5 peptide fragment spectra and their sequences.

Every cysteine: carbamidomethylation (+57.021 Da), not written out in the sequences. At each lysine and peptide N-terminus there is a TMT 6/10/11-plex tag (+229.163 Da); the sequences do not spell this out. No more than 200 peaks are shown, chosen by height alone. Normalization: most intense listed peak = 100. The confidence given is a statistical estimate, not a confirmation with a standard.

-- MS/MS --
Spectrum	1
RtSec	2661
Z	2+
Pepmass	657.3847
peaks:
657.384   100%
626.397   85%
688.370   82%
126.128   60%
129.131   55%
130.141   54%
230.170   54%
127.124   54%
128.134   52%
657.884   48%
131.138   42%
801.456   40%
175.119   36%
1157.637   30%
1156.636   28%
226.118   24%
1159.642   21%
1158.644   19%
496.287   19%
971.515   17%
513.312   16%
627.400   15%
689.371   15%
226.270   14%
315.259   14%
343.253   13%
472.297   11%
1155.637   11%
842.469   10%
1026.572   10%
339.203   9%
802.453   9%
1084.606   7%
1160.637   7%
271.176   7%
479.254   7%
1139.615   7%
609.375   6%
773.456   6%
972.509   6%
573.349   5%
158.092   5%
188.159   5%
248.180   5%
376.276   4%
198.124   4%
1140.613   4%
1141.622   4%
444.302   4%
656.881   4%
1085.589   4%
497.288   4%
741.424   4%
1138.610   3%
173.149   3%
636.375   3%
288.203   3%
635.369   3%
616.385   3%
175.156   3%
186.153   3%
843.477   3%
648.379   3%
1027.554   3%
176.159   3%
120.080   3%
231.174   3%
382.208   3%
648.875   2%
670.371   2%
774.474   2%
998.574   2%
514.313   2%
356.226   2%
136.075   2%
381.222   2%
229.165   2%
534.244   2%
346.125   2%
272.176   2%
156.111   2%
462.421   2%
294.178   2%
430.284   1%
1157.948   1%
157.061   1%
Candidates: {"IETDLPQIR": "99%"}
Cleavages seen: 7 of 8
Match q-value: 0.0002
Source protein: Sister chromatid cohesion protein PDS5 homolog A (PDS5A, Q29RF7)
Protein's organism: Homo sapiens
Peak assignments: 126.128 reporter ion, 127.124 reporter ion, 128.134 reporter ion, 129.131 reporter ion, 130.141 reporter ion, 131.138 reporter ion, 158.092 y1-17, 175.119 y1, 198.124 int PQ-28, 226.118 int PQ, 230.170 cleaved tag, 231.174 cleaved tag M+1, 271.176 y2-17, 288.203 y2, 315.259 a1, 339.203 int LPQ, 343.253 b1, 346.125 int ETD, 444.302 a2, 472.297 b2, 496.287 y4-17, 497.288 y4-17 M+1, 513.312 y4, 514.313 y4 M+1, 573.349 b3, 609.375 y5-17, 626.397 y5, 627.400 y5 M+1, 648.379 prec-18^2+, 648.875 prec-18^2+ M+1, 657.384 prec^2+, 657.884 prec^2+ M+1, 688.370 b4, 689.371 b4 M+1, 741.424 y6, 773.456 a5, 801.456 b5, 802.453 b5 M+1, 842.469 y7, 843.477 y7 M+1, 971.515 y8, 998.574 a7, 1026.572 b7

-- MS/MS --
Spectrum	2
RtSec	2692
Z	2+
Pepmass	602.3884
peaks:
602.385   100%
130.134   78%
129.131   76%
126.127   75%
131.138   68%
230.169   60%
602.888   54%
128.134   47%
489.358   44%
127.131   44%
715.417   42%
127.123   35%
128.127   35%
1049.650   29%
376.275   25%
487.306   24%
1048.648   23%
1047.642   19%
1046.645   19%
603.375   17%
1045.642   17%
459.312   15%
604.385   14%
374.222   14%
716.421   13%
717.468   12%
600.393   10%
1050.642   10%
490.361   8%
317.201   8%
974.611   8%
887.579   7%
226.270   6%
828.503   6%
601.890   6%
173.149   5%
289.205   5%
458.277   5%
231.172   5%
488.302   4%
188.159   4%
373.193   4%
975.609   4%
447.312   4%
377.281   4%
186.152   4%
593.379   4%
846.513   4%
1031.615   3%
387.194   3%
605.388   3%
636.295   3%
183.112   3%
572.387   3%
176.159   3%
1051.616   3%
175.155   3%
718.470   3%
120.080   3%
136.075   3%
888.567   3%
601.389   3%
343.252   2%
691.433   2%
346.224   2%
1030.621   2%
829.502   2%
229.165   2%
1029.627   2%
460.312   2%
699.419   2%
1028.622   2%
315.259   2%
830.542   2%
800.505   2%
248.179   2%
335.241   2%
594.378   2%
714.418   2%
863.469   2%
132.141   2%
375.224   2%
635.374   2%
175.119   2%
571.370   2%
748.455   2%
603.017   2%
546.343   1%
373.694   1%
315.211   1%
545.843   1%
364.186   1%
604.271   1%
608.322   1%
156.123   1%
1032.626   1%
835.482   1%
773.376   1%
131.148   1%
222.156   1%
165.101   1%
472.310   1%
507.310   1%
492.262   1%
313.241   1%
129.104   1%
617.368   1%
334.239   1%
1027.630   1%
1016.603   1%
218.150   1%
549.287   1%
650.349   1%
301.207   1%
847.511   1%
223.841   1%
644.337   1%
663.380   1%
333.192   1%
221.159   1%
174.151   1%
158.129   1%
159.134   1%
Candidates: {"SGIIDLK": "99%"}
Cleavages seen: 6 of 6
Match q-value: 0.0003
Source protein: Cysteine desulfurase (NFS1, Q9Y697)
Protein's organism: Homo sapiens
Peak assignments: 126.127 reporter ion, 127.123 reporter ion, 127.131 reporter ion, 128.127 reporter ion, 128.134 reporter ion, 129.131 reporter ion, 130.134 reporter ion, 131.138 reporter ion, 131.148 reporter ion, 132.141 reporter ion M+1, 230.169 cleaved tag, 231.172 cleaved tag M+1, 289.205 a1, 317.201 b1, 346.224 a2, 374.222 b2, 375.224 b2 M+1, 376.275 y1, 377.281 y1 M+1, 459.312 a3, 460.312 a3 M+1, 487.306 b3, 489.358 y2, 490.361 y2 M+1, 593.379 prec-18^2+, 600.393 b4, 602.385 prec^2+, 602.888 prec^2+ M+1, 715.417 b5, 716.421 b5 M+1, 717.468 y4, 718.470 y4 M+1, 800.505 a6, 828.503 b6, 829.502 b6 M+1, 887.579 y6

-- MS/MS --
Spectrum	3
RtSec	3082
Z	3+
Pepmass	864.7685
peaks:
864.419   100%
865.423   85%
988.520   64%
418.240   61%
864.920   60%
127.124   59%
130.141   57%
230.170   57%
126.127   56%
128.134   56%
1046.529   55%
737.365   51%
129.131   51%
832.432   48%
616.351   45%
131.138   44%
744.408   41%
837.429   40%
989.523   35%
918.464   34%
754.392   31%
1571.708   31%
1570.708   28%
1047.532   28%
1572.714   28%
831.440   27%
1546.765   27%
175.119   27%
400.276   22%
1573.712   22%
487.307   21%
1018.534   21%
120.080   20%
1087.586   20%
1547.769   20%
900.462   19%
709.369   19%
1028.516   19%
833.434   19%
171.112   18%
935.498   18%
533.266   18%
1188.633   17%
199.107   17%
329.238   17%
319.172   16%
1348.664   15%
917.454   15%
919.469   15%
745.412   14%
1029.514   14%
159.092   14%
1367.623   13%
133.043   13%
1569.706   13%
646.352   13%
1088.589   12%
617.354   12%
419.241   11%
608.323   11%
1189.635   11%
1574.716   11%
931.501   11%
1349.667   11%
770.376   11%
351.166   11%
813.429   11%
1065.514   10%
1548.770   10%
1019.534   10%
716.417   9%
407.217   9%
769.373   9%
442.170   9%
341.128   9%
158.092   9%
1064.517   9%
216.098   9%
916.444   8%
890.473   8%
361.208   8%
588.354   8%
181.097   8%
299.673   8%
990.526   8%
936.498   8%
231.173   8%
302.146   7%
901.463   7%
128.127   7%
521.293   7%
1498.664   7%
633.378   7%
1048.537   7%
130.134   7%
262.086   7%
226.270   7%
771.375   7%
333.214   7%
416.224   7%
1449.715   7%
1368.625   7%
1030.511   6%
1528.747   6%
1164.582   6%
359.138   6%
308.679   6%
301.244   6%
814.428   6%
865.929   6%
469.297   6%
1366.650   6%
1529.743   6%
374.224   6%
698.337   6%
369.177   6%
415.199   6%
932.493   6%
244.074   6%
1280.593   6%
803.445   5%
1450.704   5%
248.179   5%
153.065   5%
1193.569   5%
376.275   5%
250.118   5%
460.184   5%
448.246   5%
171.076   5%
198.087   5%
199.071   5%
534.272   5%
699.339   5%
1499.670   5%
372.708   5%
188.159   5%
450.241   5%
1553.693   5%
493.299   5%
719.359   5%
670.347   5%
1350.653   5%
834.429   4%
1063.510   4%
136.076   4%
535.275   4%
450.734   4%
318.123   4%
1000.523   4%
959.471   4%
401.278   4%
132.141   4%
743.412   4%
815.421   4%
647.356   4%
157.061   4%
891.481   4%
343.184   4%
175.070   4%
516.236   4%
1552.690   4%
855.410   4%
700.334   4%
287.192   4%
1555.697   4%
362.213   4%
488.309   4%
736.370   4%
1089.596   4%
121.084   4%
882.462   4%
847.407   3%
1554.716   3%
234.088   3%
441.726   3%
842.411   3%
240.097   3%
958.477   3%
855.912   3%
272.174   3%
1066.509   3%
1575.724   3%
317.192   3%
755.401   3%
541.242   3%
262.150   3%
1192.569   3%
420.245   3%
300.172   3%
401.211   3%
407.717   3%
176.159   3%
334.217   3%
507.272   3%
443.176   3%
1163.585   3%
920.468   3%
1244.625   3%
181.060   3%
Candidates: {"VASEQSSQPTCTVGVWIDVGSR": "99%"}
Cleavages seen: 21 of 21
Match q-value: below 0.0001
Source protein: Cytochrome b-c1 complex subunit 1, mitochondrial (UQCRC1, P31930)
Protein's organism: Homo sapiens
Peak assignments: 126.127 reporter ion, 127.124 reporter ion, 128.127 reporter ion, 128.134 reporter ion, 129.131 reporter ion, 130.134 reporter ion, 130.141 reporter ion, 131.138 reporter ion, 132.141 reporter ion M+1, 133.043 imm(C(cam)), 157.061 int SS-18, 158.092 y1-17, 159.092 imm(W), 171.112 int PT-28, 175.070 int SS, 175.119 y1, 181.097 int PT-18, 198.087 int QS-18, 199.107 int PT, 216.098 int QS, 230.170 cleaved tag, 231.173 cleaved tag M+1, 244.074 int TC-18, 262.086 int TC, 262.150 y2, 272.174 int WI-28, 300.172 int WI, 301.244 a1, 302.146 y3-17, 319.172 y3, 329.238 b1, 341.128 int PTC-18, 359.138 int PTC, 400.276 b2, 401.211 y4-17, 401.278 b2 M+1, 415.199 int WID, 418.240 y4, 419.241 y4 M+1, 420.245 y4 M+2, 460.184 int PTCT, 469.297 b3-18, 487.307 b3, 488.309 b3 M+1, 516.236 y5-17, 533.266 y5, 534.272 y5 M+1, 588.354 a4, 616.351 b4, 617.354 b4 M+1, 646.352 y6, 647.356 y6 M+1, 716.417 a5, 744.408 b5, 745.412 b5 M+1, 803.445 a6, 813.429 b6-18, 814.428 b6-18 M+1, 831.440 b6, 832.432 y7, 833.434 y7 M+1, 890.473 a7, 891.481 a7 M+1, 900.462 b7-18, 901.463 b7-18 M+1, 918.464 b7, 919.469 b7 M+1, 920.468 b7 M+2, 931.501 y8, 988.520 y9, 989.523 y9 M+1, 990.526 y9 M+2, 1018.534 a8, 1019.534 a8 M+1, 1028.516 b8-18, 1029.514 b8-18 M+1, 1030.511 b8-18 M+2, 1046.529 b8, 1047.532 b8 M+1, 1048.537 b8 M+2, 1087.586 y10, 1088.589 y10 M+1, 1089.596 y10 M+2, 1188.633 y11, 1189.635 y11 M+1, 1244.625 b10, 1348.664 y12, 1349.667 y12 M+1, 1449.715 y13, 1528.747 y14-18, 1529.743 y14-18 M+1, 1546.765 y14, 1547.769 y14 M+1, 1548.770 y14 M+2

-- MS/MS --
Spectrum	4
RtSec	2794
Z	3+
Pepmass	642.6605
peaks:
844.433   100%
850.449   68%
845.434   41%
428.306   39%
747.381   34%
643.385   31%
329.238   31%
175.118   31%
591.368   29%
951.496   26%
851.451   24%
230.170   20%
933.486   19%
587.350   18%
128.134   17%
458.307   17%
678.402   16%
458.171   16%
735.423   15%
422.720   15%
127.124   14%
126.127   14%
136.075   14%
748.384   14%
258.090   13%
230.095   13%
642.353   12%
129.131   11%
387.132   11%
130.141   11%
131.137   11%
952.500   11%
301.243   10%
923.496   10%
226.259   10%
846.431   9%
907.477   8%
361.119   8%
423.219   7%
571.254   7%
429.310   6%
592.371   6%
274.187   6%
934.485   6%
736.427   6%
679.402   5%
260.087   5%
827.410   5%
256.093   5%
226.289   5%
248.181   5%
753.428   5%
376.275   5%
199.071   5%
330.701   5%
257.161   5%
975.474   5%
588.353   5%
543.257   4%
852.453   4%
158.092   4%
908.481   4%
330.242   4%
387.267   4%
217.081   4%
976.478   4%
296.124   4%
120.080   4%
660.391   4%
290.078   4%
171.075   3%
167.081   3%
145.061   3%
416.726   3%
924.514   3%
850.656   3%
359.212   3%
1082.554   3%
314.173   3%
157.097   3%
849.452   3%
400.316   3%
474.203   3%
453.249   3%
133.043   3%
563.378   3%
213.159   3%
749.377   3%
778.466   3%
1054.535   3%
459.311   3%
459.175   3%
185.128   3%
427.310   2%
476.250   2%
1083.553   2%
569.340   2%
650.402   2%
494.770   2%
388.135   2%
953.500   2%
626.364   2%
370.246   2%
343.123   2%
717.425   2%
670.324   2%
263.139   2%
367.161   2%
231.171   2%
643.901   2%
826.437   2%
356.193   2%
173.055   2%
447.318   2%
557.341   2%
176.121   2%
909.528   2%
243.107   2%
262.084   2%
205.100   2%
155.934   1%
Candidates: {"VVYSGDTMPCEALVR": "99%"}
Cleavages seen: 14 of 14
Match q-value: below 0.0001
Source protein: Zinc phosphodiesterase ELAC protein 2 (ELAC2, Q9BQ52)
Protein's organism: Homo sapiens
Peak assignments: 126.127 reporter ion, 127.124 reporter ion, 128.134 reporter ion, 129.131 reporter ion, 130.141 reporter ion, 131.137 reporter ion, 133.043 imm(C(cam)), 136.075 imm(Y), 145.061 int SG, 158.092 y1-17, 173.055 int GD, 175.118 y1, 176.121 y1 M+1, 185.128 int AL, 199.071 int DT-18, 213.159 int LV, 217.081 int DT, 230.095 int PC-28, 230.170 cleaved tag, 231.171 cleaved tag M+1, 257.161 y2-17, 258.090 int PC, 260.087 int SGD, 262.084 int CE-28, 263.139 int VY, 274.187 y2, 290.078 int CE, 301.243 a1, 314.173 int EAL, 329.238 b1, 330.242 b1 M+1, 361.119 int CEA, 370.246 y3-17, 387.132 int PCE, 387.267 y3, 388.135 int PCE M+1, 400.316 a2, 422.720 y7^2+, 423.219 y7^2+ M+1, 428.306 b2, 429.310 b2 M+1, 458.171 int PCEA, 458.307 y4, 459.175 int PCEA M+1, 459.311 y4 M+1, 474.203 int CEAL, 563.378 a3, 569.340 y5-18, 571.254 int PCEAL, 587.350 y5, 588.353 y5 M+1, 591.368 b3, 592.371 b3 M+1, 650.402 a4, 660.391 b4-18, 670.324 int PCEALV, 678.402 b4, 679.402 b4 M+1, 735.423 b5, 736.427 b5 M+1, 747.381 y6, 748.384 y6 M+1, 827.410 y7-17, 844.433 y7, 845.434 y7 M+1, 846.431 y7 M+2, 850.449 b6, 851.451 b6 M+1, 852.453 b6 M+2, 923.496 a7, 933.486 b7-18, 934.485 b7-18 M+1, 951.496 b7, 952.500 b7 M+1, 953.500 b7 M+2, 975.474 y8, 976.478 y8 M+1

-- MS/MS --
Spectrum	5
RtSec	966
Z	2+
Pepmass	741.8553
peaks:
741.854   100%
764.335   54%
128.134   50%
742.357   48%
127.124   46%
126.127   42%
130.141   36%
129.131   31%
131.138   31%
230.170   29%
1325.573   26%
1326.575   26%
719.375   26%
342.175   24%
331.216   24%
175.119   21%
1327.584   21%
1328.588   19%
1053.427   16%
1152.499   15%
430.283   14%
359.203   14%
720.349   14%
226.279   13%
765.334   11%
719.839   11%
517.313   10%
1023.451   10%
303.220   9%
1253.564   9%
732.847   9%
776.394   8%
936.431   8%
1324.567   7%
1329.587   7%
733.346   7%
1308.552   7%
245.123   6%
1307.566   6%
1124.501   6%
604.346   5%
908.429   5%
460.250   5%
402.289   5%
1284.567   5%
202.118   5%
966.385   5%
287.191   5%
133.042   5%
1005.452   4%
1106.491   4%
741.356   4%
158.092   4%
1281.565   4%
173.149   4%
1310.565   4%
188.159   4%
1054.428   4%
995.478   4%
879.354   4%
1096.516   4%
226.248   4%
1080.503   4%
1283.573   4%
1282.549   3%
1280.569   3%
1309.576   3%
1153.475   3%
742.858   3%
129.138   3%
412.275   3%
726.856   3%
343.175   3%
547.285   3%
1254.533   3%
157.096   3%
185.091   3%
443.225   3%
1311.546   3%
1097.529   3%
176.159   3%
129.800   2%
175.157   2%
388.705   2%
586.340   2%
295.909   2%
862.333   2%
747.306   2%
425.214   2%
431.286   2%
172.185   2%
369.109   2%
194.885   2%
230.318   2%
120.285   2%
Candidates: {"TVSSDGCSTPSR": "99%"}
Cleavages seen: 10 of 11
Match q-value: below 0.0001
Source protein: TP53-binding protein 1 (TP53BP1, Q12888)
Protein's organism: Homo sapiens
Peak assignments: 126.127 reporter ion, 127.124 reporter ion, 128.134 reporter ion, 129.131 reporter ion, 129.138 reporter ion, 130.141 reporter ion, 131.138 reporter ion, 133.042 imm(C(cam)), 157.096 int PS-28, 158.092 y1-17, 175.119 y1, 185.091 int PS, 230.170 cleaved tag, 245.123 y2-17, 303.220 a1, 331.216 b1, 342.175 y3-17, 343.175 y3-17 M+1, 359.203 y3, 402.289 a2, 412.275 b2-18, 430.283 b2, 431.286 b2 M+1, 443.225 y4-17, 460.250 y4, 517.313 b3, 547.285 y5, 586.340 b4-18, 604.346 b4, 719.375 b5, 732.847 prec-18^2+, 733.346 prec-18^2+ M+1, 741.854 prec^2+, 742.357 prec^2+ M+1, 742.858 prec^2+ M+2, 747.306 y7-17, 764.335 y7, 765.334 y7 M+1, 776.394 b6, 862.333 y8-17, 879.354 y8, 908.429 a7, 936.431 b7, 966.385 y9, 1005.452 b8-18, 1023.451 b8, 1053.427 y10, 1054.428 y10 M+1, 1096.516 a9, 1097.529 a9 M+1, 1106.491 b9-18, 1124.501 b9, 1152.499 y11

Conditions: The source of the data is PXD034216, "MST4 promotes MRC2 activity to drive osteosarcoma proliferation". Organism(s): Homo sapiens. Conditions of this sample: strain: SaOS-2; material: osteosarcoma cells; tmt mix: MST4 overexpression and empty vector control, three replicates each. Proteins were digested with trypsin. Spectra were recorded on Orbitrap Fusion using HCD fragmentation.